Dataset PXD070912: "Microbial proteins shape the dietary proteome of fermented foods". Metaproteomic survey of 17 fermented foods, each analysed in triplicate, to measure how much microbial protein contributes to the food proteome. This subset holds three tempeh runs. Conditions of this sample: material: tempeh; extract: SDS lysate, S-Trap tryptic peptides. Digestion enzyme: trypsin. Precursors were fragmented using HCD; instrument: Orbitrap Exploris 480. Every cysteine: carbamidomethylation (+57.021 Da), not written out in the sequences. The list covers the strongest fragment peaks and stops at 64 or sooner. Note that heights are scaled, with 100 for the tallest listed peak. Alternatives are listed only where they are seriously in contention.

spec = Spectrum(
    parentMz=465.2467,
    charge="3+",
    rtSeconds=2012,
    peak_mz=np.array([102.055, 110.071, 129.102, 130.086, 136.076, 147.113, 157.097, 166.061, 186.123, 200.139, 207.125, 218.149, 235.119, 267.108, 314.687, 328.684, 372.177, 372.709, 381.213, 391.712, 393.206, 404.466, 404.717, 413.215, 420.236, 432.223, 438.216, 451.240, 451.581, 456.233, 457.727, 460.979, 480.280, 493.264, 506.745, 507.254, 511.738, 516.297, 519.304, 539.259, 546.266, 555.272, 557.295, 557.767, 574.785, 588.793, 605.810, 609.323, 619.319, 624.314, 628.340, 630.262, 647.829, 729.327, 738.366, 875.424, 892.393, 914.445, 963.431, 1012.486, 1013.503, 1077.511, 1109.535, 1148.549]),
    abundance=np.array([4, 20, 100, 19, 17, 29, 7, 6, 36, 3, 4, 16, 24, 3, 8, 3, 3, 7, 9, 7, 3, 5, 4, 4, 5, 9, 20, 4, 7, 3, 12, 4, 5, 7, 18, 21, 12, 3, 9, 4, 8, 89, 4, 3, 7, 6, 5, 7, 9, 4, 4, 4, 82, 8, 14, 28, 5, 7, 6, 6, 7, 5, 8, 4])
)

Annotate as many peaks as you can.
- 129.102: a2
- 555.272: y9^2+
- 647.829: y11^2+
- 186.123: internal GK
- 147.113: y1
- 875.424: y7
- 235.119: internal PH
- 110.071: immonium H
- 438.216: y7^2+
- 130.086: y1-17
- 506.745: y8^2+
- 136.076: immonium Y
- 218.149: y2
- 738.366: y6
- 457.727: b8^2+
- 381.213: y3
- 619.319: y10^2+
- 432.223: y11^3+
- 519.304: b5
- 729.327: internal PHHEEV
- 1109.535: y9
- 546.266: y9-18^2+
- 157.097: b2
- 914.445: b8
- 609.323: y5
- 588.793: b10^2+
- 1012.486: y8
- 480.280: y4
- 420.236: internal GKPH
- 413.215: y10^3+
- 102.055: immonium E
- 630.262: internal PHHEE
- 207.125: internal PH-28
- 624.314: b11^2+
- 393.206: b7^2+
- 200.139: y2-18
- 267.108: internal HE
- 372.177: internal PHH
- 328.684: b6^2+

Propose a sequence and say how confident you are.
1. VGKPHHEEVYAK	0.99